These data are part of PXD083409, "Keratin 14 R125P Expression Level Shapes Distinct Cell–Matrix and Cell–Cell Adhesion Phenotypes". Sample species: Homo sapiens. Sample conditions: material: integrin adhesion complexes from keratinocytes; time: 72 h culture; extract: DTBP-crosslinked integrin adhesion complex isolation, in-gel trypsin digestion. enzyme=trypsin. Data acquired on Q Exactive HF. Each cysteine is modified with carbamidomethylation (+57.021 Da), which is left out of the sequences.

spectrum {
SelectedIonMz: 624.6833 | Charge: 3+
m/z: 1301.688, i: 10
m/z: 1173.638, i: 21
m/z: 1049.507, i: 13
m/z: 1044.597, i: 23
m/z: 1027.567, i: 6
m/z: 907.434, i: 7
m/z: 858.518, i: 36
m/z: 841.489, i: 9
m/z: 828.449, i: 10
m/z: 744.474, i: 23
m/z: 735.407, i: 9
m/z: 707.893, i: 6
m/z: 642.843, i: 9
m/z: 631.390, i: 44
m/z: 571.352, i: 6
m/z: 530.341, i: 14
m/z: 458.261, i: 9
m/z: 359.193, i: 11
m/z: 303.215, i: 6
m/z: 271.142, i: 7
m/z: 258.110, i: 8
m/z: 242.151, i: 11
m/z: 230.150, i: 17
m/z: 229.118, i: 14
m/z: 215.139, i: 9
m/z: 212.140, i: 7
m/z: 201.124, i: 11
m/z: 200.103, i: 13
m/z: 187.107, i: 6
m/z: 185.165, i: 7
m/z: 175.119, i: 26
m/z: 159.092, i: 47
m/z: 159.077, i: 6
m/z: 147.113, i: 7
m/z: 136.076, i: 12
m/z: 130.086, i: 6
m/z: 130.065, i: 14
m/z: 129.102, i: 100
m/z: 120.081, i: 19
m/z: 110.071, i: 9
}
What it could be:
1) TKEVIQEWNLTNIKR (99%)
Molecular formula: C83H138N24O25
Share of listed intensity explained: 62%
Bonds covered: 12 of 14
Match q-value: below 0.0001
Source protein: Talin-1 (TLN1, Q9Y490)
Residues: 344-358
Protein's organism: Homo sapiens
Neutral mass: 1871.028 Da
Stretches of unproven order: T1-K2, N12-I13
Fragment annotation: 159.092: imm W | 175.119: y1 | 201.124: int EV-CO | 212.140: b2-H2O | 215.139: int LT | 229.118: int EV | 230.150: b2 | 242.151: int IQ | 258.110: int QE | 303.215: y2 | 359.193: b3 | 458.261: b4 | 530.341: y4 | 631.390: y5 | 642.843: y10-NH3^2 | 707.893: y11^2 | 744.474: y6 | 828.449: b7 | 841.489: y7-NH3 | 858.518: y7 | 1027.567: y8-NH3 | 1044.597: y8 | 1173.638: y9 | 1301.688: y10